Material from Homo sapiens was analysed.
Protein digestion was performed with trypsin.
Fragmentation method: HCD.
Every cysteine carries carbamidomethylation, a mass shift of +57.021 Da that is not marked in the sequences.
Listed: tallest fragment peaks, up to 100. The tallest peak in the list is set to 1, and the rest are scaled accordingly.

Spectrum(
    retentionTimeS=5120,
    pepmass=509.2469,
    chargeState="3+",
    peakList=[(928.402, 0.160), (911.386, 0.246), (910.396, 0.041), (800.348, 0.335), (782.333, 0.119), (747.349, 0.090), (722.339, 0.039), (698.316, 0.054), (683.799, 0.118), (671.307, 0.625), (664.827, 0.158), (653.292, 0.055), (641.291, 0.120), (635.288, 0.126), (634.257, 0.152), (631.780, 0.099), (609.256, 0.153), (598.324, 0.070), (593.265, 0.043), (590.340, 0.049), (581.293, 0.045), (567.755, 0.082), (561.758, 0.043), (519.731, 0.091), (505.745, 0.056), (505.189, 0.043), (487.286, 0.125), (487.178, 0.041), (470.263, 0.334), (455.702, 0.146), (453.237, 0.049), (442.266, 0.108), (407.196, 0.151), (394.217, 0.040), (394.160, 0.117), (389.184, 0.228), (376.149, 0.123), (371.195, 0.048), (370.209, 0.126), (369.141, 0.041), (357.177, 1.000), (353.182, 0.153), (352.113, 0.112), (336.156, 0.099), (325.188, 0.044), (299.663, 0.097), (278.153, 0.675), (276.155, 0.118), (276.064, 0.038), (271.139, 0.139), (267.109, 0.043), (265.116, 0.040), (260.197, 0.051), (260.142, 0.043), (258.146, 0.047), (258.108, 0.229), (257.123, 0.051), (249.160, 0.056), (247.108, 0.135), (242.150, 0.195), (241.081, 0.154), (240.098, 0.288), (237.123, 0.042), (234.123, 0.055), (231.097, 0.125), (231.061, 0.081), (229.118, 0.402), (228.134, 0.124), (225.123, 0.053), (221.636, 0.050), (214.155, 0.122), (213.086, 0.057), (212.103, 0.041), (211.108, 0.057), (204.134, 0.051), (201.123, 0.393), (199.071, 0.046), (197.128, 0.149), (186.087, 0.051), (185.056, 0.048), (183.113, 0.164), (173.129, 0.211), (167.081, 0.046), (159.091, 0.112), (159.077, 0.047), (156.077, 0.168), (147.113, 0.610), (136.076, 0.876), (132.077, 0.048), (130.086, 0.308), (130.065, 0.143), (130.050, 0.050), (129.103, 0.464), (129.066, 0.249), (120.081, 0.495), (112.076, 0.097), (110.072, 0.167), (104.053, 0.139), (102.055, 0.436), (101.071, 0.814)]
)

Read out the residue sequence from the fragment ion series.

With a charge of 3+, the precursor at m/z 509.2469 amounts to 1524.719 Da as a neutral molecule.

Start at 19.018 (water plus a proton) and follow the y series from the C-terminus:
y1 147.113: +128.095 = K
y2 278.153: +131.040 = M
y3 407.196: +129.043 = E
y5 671.307: +264.111 = a gap that fits T + Y (order open)
y6 800.348: +129.041 = E
y7 928.402: +128.054 = Q
What is left from the last y ion to MH+: 597.32 = residues left unassigned

Starting from a proton (1.007), the b series reads from the N-terminus:
b2 229.118: +228.111 = a gap that fits D + L/I, or E + V, or M + P (order open)
b3 357.177: +128.059 = Q
b4 470.263: +113.086 = L/I
b5 598.324: +128.061 = Q

Partial sequence: (228.111 Da)QLQQE(264.111 Da)EMK. Leu and Ile weigh the same, so both are written L.

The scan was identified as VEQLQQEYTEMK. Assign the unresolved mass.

228.111 Da is VE, whose residues add up to 228.111.
264.111 Da is YT, whose residues add up to 264.111.
Total: 1524.713 Da calculated, 1524.719 Da from the precursor.

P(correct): 99%
Fragment ions: y1 (147.113), y2 (278.153), y3 (407.196), y5 (671.307), y5^2+ (336.156), y6 (800.348), y7 (928.402), b2 (229.118), b3 (357.177), b4 (470.263), b5 (598.324), y1-H2O (129.103), y1-NH3 (130.086), y2-H2O (260.142), y3-H2O (389.184), y5-H2O (653.292), y6-H2O (782.333), y7-H2O (910.396), y7-NH3 (911.386), y7-H2O^2+ (455.702), y8-H2O^2+ (519.731), b2-H2O (211.108), b4-NH3 (453.237), b5-NH3 (581.293), a2 (201.123), a4 (442.266), TE-H2O internal (213.086), QL-CO internal (214.155), TE internal (231.097), YT-CO internal (237.123), EQ-H2O internal (240.098), QL internal (242.150), YT-H2O internal (247.108), QQ internal (257.123), EQ internal (258.108), YT internal (265.116), EQL-H2O internal (353.182), QLQ internal (370.209), EQL internal (371.195), EYT-H2O internal (376.149), EYT internal (394.160), Imm-Q (101.071), Imm-E (102.055), Imm-M (104.053), Imm-Y (136.076)